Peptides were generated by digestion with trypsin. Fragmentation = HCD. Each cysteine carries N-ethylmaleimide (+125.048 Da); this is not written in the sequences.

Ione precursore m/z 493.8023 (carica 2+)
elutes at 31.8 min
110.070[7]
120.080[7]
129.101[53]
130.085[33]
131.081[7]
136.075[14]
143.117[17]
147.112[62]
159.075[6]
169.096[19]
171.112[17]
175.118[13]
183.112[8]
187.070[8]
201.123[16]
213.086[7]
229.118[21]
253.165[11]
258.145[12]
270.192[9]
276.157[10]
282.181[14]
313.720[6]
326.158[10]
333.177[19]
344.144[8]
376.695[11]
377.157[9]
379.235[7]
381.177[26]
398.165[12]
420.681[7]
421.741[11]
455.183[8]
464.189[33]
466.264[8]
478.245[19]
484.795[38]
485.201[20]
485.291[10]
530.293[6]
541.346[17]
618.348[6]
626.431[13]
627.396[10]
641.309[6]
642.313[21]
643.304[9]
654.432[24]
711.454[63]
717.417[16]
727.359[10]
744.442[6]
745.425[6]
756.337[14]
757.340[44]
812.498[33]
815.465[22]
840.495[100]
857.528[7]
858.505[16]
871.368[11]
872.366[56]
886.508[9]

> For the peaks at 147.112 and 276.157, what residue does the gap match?
A residue mass of 129.043, that of glutamate (E), matches the observed gap of 129.045.

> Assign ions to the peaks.
147.112 (y(1) +K) | 276.157 (y(2) +E) | 333.177 (y(3) +G) | 618.348 (y(6) +ATL) | 717.417 (y(7) +V) | 270.192 (b(2) +LR) | 541.346 (b(5) +VAT) | 654.432 (b(6) +L) | 711.454 (b(7) +G) | 840.495 (b(8) +E) | 129.101 (y(1)-H2O) | 130.085 (y(1)-NH3) | 258.145 (y(2)-H2O) | 253.165 (b(2)-NH3) | 812.498 (a(8)) | 484.795 (precursor-H2O^2) | 485.291 (precursor-NH3^2)

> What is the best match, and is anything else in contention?
#1 LRVATLGEK, probability 99%

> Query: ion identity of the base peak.
You are looking at b(8) at m/z 840.495, which corresponds to the first 8 residues (LRVATLGE), charge 1+.

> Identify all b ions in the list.
b2, b5, b6, b7 and b8.

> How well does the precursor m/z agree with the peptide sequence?
Theoretical m/z = 493.8033, thus error = -2.0 ppm.